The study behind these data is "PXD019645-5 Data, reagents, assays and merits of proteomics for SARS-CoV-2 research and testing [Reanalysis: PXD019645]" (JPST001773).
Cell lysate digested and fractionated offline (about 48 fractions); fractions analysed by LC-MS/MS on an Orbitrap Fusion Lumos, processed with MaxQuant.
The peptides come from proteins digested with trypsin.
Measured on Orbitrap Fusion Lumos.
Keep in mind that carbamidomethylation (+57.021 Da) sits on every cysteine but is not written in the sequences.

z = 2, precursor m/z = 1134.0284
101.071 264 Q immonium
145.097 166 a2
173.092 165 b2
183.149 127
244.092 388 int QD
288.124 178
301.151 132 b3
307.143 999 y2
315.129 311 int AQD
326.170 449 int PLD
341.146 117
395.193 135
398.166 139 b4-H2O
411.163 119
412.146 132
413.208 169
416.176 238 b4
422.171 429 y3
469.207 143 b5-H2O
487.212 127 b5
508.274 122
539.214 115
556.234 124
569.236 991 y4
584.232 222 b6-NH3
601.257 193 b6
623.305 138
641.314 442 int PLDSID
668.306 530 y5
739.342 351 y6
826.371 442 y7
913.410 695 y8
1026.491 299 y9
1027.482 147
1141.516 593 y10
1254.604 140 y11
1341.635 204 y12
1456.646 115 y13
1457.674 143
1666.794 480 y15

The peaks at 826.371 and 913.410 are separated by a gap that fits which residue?
The residue matching the gap of 87.039 is serine (S), residue mass 87.032.

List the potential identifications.
1) TAQDANPLDSIDLSSAVFDCK (confident, 99%)

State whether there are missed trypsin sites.
No, none.

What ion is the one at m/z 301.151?
m/z 301.151 is identified as b3, representing the first 3 residues (TAQ), charge 1+.

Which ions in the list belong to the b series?
b2, b3, b4, b5 and b6.

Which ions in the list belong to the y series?
y2, y3, y4, y5, y6, y7, y8, y9, y10, y11, y12, y13 and y15.